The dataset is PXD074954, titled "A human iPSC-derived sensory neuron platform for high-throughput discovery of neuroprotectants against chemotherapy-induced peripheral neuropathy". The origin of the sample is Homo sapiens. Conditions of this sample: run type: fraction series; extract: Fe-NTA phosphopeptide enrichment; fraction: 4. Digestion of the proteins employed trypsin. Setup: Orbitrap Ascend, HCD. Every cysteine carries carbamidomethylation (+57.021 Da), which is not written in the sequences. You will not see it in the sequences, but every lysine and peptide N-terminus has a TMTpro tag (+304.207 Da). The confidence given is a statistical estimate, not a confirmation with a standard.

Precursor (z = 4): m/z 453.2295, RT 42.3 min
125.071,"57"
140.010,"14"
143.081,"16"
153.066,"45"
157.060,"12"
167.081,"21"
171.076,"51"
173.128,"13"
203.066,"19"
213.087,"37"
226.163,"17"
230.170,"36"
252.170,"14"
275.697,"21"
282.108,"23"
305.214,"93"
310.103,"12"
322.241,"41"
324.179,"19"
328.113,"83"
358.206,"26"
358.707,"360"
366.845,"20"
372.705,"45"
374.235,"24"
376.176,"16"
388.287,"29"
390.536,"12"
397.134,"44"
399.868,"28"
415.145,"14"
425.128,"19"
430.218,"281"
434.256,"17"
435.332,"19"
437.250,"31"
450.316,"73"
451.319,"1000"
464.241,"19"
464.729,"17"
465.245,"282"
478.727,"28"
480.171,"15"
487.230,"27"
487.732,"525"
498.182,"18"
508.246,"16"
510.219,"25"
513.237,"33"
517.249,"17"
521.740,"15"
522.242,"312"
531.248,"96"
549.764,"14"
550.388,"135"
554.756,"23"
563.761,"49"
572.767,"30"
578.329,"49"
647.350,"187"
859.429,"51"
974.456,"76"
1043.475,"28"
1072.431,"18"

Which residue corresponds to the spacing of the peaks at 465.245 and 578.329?
A difference of 113.084 is observed; it matches leucine or isoleucine (L/I), residue mass 113.084.

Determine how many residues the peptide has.
10 amino acid residues.

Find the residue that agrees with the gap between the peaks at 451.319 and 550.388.
A residue mass of 99.068, that of valine (V), matches the observed gap of 99.069.

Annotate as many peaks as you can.
226.163 y1++ | 275.697 y2++ | 305.214 whole tag | 328.113 internal PDD | 415.145 internal PDDS | 437.250 a1 | 451.319 y1 | 465.245 b1 | 550.388 y2 | 578.329 b2 | 647.350 b3-H3PO4 | 859.429 b5-H3PO4 | 974.456 b6-H3PO4 | 1072.431 b6

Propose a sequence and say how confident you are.
CLS[+79.9663]PDDSTVK
Reliability: 99%

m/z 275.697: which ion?
Identity of m/z 275.697: y2++ - the last 2 residues (VK), charge 2+.

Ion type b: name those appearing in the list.
b1, b2 and b6.

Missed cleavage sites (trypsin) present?
None present.

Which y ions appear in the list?
y1 and y2.